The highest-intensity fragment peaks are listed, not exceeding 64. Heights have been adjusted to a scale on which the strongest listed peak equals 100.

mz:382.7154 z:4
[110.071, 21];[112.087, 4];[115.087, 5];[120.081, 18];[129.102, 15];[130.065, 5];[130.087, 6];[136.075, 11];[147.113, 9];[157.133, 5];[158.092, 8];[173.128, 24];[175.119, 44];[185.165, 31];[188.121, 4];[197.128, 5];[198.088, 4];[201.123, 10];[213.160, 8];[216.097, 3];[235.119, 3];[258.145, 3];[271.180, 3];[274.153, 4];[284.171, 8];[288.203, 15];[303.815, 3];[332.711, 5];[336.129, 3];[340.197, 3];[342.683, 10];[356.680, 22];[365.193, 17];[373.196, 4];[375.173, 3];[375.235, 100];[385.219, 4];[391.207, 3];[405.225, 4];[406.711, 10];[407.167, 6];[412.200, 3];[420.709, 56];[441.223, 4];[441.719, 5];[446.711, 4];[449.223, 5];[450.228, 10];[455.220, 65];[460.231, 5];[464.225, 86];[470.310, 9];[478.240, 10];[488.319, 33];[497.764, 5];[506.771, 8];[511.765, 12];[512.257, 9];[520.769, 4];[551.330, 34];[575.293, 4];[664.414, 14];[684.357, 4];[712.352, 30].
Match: RFSSPHQSLLSIR (prob. 99%)
Modifications: none | Monoisotopic mass: 1526.8318 Da | Precursor mass error: +0.5 ppm | Matched intensity: 69% | Bonds covered: 10 of 12 | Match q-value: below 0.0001
Fragment ions:
ion	m/z
imm. H	110.071
imm. R-17	112.087
imm. F	120.081
y1-17	158.092
int. SL-28	173.128
y1	175.119
y3(2+)	188.121
int. QS-18	198.088
int. SL	201.123
int. QS	216.097
int. PH	235.119
y2-17	271.180
y2	288.203
b6(2+)	356.680
b3-18	373.196
y3	375.235
b3	391.207
b7(2+)	420.709
b8-18(2+)	455.220
b4-18	460.231
b8(2+)	464.225
y4-18	470.310
b4	478.240
y4	488.319
b9-18(2+)	511.765
b9-17(2+)	512.257
b9(2+)	520.769
b5	575.293
a6	684.357
b6	712.352

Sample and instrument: Organisms in this study: Homo sapiens and Mus musculus. Recorded for this sample: strain: C57BL/6; material: cerebellum; genotype: Sacs knockout; extract: whole tissue lysate (8 M urea); method: Orbitrap Exploris 480. Digestion of the proteins employed trypsin. MS/MS fragmentation: HCD.